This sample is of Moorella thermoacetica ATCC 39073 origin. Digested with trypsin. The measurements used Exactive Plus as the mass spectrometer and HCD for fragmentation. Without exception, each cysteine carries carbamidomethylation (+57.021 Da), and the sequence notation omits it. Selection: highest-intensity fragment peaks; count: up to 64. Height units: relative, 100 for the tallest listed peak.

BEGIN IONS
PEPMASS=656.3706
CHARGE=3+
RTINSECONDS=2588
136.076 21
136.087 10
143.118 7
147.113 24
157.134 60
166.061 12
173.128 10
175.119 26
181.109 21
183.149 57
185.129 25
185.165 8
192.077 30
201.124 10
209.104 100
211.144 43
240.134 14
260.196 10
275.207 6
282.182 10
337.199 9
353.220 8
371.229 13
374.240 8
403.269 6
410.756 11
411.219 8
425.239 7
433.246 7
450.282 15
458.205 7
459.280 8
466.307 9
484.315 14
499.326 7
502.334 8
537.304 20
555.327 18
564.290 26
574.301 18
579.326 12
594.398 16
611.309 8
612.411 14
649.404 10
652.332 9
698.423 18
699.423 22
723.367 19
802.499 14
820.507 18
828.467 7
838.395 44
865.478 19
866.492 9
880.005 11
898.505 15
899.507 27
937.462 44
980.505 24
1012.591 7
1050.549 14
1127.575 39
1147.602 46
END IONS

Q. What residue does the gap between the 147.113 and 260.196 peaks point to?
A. Delta = 113.083; match: leucine or isoleucine (L/I) (residue mass 113.084).

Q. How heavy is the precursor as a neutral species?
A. First m/z − 1.00728, then × 3: 1966.090 Da.

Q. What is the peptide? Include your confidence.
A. AHKIEKLPLVDADYNLK [0.99]

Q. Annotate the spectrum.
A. 136.076 (imm Y) | 147.113 (y1) | 181.109 (a2) | 183.149 (internal LP-CO) | 209.104 (b2) | 211.144 (internal LP) | 260.196 (y2) | 337.199 (b3) | 353.220 (internal KIE-H2O) | 371.229 (internal KIE) | 374.240 (y3) | 410.756 (b7^2) | 425.239 (internal PLVD) | 450.282 (b4) | 459.280 (b8^2) | 484.315 (internal IEKL) | 499.326 (internal KIEK) | 537.304 (y4) | 574.301 (y10^2) | 579.326 (b5) | 611.309 (internal PLVDAD) | 652.332 (y5) | 723.367 (y6) | 802.499 (b7-H2O) | 820.507 (b7) | 838.395 (y7) | 880.005 (y15^2) | 937.462 (y8) | 1050.549 (y9) | 1147.602 (y10)

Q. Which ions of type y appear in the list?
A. y1, y2, y3, y4, y5, y6, y7, y8, y9, y10 and y15.

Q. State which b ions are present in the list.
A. b2, b3, b4, b5, b7 and b8.

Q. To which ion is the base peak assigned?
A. The peak at m/z 209.104 is b2: the first 2 residues (AH), charge 1+.

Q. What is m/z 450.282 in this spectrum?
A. The peak at m/z 450.282 belongs to b4, i.e. the first 4 residues (AHKI), charge 1+.